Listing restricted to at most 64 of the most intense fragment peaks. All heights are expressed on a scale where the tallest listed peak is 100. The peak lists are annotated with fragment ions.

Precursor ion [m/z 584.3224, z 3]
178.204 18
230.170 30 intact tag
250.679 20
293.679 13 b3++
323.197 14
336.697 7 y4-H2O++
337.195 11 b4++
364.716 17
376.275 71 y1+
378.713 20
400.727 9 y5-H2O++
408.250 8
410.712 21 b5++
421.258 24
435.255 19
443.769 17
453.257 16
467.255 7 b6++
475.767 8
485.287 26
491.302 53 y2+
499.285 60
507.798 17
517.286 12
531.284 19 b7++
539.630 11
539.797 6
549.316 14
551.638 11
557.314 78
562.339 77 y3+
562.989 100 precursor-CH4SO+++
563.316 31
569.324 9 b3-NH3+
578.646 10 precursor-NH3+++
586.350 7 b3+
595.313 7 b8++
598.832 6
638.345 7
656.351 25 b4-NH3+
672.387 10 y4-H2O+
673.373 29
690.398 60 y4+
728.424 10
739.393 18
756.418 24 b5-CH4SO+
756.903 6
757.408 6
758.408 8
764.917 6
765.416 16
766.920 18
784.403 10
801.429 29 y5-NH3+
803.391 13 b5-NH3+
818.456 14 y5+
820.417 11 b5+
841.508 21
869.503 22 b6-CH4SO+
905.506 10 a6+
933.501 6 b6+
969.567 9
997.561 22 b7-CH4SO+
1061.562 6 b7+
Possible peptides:
1. (+229.16)-RAESM(+15.99)LQQADK(+229.16) (near certain, 99%)
Modifications: a TMT 6/10/11-plex tag on the N-terminus, oxidation on M5 and a TMT 6/10/11-plex tag on K11; Monoisotopic mass: 1749.9449 Da; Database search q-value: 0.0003; Protein match: Plastin-3 (Pls3, Q99K51); Species: Mus musculus

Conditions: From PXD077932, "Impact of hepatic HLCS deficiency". The analysed material came from Mus musculus. Study of how liver-specific loss of the biotin ligase Hlcs, which removes all biotin-dependent carboxylation, changes the liver proteome. Livers of 24 h fasted Hlcs floxed mice injected with eGFP (control) or iCre virus were pooled in one TMT 10-plex set and fractionated into 24 fractions. Recorded for this sample: run type: fraction series; material: liver; genotype: Hlcs floxed; time: 24 h fasted; tmt mix: eGFP-injected control and iCre-injected Hlcs liver knockout; fraction: 18. Protein cleavage by trypsin. Instrument and fragmentation method: Orbitrap Fusion Lumos, HCD.